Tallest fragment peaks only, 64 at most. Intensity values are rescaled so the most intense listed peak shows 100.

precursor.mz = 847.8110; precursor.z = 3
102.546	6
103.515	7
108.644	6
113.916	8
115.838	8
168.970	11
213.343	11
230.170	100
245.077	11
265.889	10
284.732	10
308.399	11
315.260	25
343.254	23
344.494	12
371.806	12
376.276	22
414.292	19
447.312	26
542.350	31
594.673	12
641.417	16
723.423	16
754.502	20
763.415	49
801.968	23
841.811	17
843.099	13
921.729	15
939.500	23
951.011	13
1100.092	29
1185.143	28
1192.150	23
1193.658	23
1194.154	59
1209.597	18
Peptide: (+229.16)-LAQVIFDK(+229.16)NDSEFEAK(+229.16) [99%]
Formula: C107[13C]12H188N23[15N]3O34
Calculated mass: 2540.4095 Da
Protein match: Ubiquitin associated protein 2 (UBAP2, A0A8C0S0H4)
Taxon: Canis lupus
Order taken from the database: F6-D7, K8-D10, S11-E12, F13-E14
Peak assignments: 230.170 [whole tag] | 315.260 [a1] | 343.254 [b1] | 376.276 [y1] | 414.292 [b2] | 447.312 [y2] | 542.350 [b3] | 641.417 [b4] | 723.423 [y4] | 754.502 [b5] | 763.415 [y9²⁺] | 801.968 [b10²⁺] | 841.811 [precursor-H2O³⁺] | 939.500 [y6] | 951.011 [y12²⁺] | 1100.092 [y15²⁺]

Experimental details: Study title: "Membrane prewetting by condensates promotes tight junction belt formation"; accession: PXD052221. The material is from Canis lupus familiaris. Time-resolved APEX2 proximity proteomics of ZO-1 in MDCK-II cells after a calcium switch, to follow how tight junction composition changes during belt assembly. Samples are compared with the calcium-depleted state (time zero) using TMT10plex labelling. Sample details: strain: MDCK-II. Enzymatic digestion was performed using trypsin. The mass spectrometer used for acquisition was Orbitrap Fusion Lumos.